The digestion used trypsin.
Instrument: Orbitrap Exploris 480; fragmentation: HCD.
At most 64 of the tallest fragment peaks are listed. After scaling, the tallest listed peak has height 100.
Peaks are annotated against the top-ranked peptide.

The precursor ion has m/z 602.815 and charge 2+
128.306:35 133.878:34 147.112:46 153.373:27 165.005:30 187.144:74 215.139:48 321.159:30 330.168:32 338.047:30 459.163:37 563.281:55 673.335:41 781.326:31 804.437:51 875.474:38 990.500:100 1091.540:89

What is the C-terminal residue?
Lysine, written K.

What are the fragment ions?
990.500,y8
1091.540,y9
187.144,a2
563.281,y4
804.437,y6
215.139,b2
147.112,y1
673.335,y5-H2O
875.474,y7
330.168,b3
321.159,y2

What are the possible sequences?
ITDALQELC(pam)K
Chance of being right: 90%

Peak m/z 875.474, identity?
m/z 875.474 is y7: the last 7 residues (ALQELCK), charge 1+.

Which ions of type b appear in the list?
b2 and b3.